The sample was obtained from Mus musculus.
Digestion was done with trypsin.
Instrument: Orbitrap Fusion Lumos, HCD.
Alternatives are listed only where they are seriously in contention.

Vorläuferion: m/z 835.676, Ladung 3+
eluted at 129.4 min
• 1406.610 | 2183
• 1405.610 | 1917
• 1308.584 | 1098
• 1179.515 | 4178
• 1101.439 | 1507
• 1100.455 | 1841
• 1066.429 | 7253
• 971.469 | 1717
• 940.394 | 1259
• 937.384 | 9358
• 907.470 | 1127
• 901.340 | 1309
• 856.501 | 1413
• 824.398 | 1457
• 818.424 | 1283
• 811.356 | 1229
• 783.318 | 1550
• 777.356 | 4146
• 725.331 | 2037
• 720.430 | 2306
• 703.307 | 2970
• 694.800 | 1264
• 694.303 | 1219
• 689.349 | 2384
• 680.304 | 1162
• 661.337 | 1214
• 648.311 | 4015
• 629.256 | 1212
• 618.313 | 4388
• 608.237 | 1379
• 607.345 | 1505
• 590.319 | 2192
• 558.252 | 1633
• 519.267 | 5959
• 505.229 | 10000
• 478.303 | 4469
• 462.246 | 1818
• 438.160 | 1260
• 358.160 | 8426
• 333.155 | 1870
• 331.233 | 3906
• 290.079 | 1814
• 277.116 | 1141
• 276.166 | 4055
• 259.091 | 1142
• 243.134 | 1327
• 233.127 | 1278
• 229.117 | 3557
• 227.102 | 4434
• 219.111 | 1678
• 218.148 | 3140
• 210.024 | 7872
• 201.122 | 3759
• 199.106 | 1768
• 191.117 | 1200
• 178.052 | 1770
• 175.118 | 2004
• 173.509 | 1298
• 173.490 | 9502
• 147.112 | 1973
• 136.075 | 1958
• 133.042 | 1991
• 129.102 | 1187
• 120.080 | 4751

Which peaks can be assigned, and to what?
y1 +R 175.118
y2 +T 276.166
y3 +W 462.246
y4 +G 519.267
y5 +E 648.311
y6 +E 777.356
y7 +C(cam) 937.384
y8 +E 1066.429
y9 +L 1179.515
y11 +PE 1405.610
y11²⁺ 703.307
y12²⁺ +C(cam) 783.318
b2 +FA 219.111
b3 +N 333.155
b6 +PYS 680.304
b7 +M 811.356
b8 +E 940.394
y11-H2O²⁺ 694.303
y11-NH3²⁺ 694.800
a2 191.117
internal-PYSME 608.237
internal-PELEC(cam) 629.256
Imm-F 120.080
Imm-C(cam) 133.042
Imm-Y 136.075
y11+i 1406.610

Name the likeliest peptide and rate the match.
FANPYSMEC(cam)PELEC(cam)EEGWTR
Est. probability: 99%

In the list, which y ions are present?
y1, y2, y3, y4, y5, y6, y7, y8, y9, y11 and y12.